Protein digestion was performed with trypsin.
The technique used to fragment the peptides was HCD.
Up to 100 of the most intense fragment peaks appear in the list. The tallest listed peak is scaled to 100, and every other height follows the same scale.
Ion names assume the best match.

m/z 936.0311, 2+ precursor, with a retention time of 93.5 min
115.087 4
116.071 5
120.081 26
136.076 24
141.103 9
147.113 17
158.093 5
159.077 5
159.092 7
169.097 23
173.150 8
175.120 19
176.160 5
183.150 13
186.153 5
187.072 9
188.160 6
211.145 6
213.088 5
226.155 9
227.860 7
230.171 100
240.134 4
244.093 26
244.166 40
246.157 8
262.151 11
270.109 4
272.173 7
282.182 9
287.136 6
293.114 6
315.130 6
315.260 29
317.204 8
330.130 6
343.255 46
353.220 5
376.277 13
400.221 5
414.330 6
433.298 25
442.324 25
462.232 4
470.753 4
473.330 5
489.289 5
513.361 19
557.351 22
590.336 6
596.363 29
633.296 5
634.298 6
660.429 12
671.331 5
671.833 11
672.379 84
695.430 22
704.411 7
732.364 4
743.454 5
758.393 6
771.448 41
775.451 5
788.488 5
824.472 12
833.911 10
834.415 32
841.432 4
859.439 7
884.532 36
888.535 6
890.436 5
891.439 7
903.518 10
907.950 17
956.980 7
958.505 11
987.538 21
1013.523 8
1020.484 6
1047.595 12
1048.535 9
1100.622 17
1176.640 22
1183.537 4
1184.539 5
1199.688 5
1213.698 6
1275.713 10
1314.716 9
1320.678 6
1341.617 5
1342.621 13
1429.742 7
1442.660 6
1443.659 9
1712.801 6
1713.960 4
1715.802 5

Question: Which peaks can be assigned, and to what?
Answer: {"imm. Y": 136.076, "tag ion": 230.171, "int YE": 293.114, "a1": 315.260, "int VDD": 330.130, "b1": 343.255, "y1": 376.277, "a2": 414.330, "y2": 433.298, "b2": 442.324, "b3": 557.351, "y3": 596.363, "b4": 672.379, "y4": 695.430, "a5": 743.454, "b5": 771.448, "y5": 824.472, "b6": 884.532, "y6": 987.538, "b7": 1047.595, "y7": 1100.622, "b8": 1176.640, "y8": 1199.688, "b9": 1275.713, "y9": 1314.716, "y10": 1429.742}

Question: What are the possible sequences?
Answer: (tmt)-LVDDVIYEVYGK(tmt) 99%

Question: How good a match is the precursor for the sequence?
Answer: Theoretical m/z 936.0320; mass error -0.9 ppm.

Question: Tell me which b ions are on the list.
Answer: b1, b2, b3, b4, b5, b6, b7, b8 and b9.